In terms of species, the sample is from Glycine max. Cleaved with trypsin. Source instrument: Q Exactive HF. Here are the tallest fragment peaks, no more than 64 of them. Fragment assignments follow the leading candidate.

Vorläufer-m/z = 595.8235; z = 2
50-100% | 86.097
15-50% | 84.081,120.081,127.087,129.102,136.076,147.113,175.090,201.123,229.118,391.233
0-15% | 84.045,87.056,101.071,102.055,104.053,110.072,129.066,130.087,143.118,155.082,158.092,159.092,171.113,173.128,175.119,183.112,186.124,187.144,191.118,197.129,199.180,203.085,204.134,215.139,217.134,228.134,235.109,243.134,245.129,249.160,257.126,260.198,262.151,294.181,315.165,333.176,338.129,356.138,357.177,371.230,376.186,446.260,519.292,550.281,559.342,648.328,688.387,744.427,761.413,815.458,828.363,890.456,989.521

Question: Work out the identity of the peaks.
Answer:
84.045  imm. E-H2O
84.081  imm. K-NH3
86.097  imm. L/I
101.071  imm. Q
102.055  imm. E
120.081  imm. F
129.102  y1-H2O
130.087  y1-NH3
147.113  y1
201.123  a2
229.118  b2
257.126  GAQ internal
260.198  y2
357.177  QVE internal
371.230  y3-H2O
376.186  b3
744.427  y7
815.458  y8

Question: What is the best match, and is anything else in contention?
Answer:
- IDFAGAQVEIK [99%]
Further peaks fit a co-eluting peptide: MSHISTGGGASLELLEGK, charge 3, m/z 596.30; its peaks: y2 204.134, y3 333.176, b3 356.138, y4 446.260, y5 559.342, y6 688.387, b9 828.363